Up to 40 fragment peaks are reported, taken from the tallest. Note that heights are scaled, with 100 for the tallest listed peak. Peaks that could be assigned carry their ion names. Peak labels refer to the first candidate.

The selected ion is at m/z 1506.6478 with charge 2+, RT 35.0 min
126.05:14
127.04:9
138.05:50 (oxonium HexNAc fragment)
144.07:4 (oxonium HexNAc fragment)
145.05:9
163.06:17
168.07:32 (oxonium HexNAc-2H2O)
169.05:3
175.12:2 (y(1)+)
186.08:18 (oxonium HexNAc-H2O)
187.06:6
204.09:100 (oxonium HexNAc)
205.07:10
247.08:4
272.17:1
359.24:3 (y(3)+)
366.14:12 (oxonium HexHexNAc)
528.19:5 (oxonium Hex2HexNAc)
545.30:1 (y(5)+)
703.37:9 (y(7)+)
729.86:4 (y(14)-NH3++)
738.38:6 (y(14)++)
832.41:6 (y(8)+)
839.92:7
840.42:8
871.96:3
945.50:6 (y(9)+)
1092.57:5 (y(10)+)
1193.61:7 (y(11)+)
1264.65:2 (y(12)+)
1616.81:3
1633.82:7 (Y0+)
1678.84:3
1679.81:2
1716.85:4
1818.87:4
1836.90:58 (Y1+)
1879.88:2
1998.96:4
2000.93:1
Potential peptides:
  ASPN[+1378.4757]ATFLESAGEIAR [90%]
Mods: an N-glycan of composition HexNAc2Hex6 on N4
Molecular formula: C122H198N22O65
Intensity explained: 75%
From protein: Glycosyl hydrolase, putative (AFUA_2G00680, Q4WIT8)
Position in protein: 259-274
Order not shown by the fragments: A1-S2, P3-N4, S10-A11, G12-E13, I14-A15

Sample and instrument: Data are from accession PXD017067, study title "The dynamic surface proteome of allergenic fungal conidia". Conditions of this sample: material: resting conidia. Proteins were digested with trypsin. Measurements were performed with Q Exactive as the instrument.